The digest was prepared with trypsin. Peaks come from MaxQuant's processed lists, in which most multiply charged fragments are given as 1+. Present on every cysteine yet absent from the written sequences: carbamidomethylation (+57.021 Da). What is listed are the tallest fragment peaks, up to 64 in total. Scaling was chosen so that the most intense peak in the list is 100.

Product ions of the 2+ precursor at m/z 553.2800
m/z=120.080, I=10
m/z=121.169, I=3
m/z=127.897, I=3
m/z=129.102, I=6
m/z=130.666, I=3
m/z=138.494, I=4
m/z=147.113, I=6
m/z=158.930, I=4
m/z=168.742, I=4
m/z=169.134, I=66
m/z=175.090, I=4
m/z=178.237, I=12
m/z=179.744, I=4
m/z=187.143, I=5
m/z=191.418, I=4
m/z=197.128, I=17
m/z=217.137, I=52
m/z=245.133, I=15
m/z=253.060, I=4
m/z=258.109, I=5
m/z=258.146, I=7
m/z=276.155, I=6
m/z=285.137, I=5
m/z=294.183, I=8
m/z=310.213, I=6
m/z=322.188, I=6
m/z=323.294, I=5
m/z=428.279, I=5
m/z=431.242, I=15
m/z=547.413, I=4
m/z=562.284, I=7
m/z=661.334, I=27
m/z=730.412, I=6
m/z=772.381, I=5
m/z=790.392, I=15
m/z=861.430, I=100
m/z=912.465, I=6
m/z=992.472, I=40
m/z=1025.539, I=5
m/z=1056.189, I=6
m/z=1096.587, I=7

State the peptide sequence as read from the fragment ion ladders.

The precursor ion (m/z 553.2800, charge 2+) has a neutral mass of 1104.545 Da.

We read the y series from the C-terminus, starting from water plus a proton (19.018):
y1 147.113: +128.095 = K
y2 294.183: +147.070 = F
y3 431.242: +137.059 = H
y4 562.284: +131.042 = M
y6 790.392: +228.108 = perhaps D + L/I, or E + V, or M + P (order unknown)
y7 861.430: +71.038 = A
y8 992.472: +131.042 = M
From: last y ion; to: whole peptide (MH+); difference: 113.08 = L/I

What the steps support is LMA(228.108 Da)MHFK; they leave the rest open. Leu and Ile weigh the same, so both are written L.

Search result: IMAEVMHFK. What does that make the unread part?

- EV: calculated 228.111, observed 228.108
Calculated mass 1104.546 Da; observed 1104.545 Da.

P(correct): 0.99
Peaks accounted for: 147.113 y1 +K, 294.183 y2 +F, 431.242 y3 +H, 562.284 y4 +M, 790.392 y6 +EV, 861.430 y7 +A, 992.472 y8 +M, 245.133 b2 +IM, 129.102 y1-H2O, 772.381 y6-H2O, 217.137 a2, 285.137 int. HF, 120.080 imm F